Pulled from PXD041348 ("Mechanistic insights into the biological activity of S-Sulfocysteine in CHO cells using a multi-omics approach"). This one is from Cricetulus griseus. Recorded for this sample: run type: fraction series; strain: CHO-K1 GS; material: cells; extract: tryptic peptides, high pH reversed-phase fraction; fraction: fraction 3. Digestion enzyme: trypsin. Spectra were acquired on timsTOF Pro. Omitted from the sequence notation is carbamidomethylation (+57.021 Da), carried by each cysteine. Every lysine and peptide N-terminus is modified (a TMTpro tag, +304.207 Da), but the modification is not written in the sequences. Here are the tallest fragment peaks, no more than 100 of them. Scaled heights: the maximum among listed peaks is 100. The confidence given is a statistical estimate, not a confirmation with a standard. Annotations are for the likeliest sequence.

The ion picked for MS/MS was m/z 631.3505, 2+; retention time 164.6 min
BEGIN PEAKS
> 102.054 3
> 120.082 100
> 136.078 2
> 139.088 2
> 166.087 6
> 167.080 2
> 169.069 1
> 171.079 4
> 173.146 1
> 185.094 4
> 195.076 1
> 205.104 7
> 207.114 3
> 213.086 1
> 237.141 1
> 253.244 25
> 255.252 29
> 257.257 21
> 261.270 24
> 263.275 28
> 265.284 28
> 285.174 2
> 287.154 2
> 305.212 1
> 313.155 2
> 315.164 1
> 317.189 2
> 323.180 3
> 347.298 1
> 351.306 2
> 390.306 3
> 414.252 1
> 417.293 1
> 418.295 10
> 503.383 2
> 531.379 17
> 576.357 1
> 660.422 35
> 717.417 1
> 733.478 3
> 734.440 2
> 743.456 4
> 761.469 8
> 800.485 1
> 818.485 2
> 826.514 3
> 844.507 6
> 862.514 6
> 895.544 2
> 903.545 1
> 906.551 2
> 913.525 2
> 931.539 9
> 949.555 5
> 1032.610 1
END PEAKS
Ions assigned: Imm-E 102.05, Imm-F 120.08, y1+ 166.09, whole tag 305.21, y2+ 313.16, a1+ 390.31, b1+ 418.30, a2+ 503.38, b2+ 531.38, b3+ 660.42, a4+ 733.48, b4-H2O+ 743.46, b4+ 761.47, b5-H2O+ 844.51, b5+ 862.51, b6-H2O+ 931.54, b6+ 949.56
Top candidate: ILETTSFF
Conf.: 0.99
Modifications: only the fixed ones | Chemical formula: C54[13C]7H93N9[15N]2O17 | Mass error: -4.9 ppm | Bonds covered: 7 of 7 | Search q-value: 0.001 | Precursor neutral mass: 1260.686 Da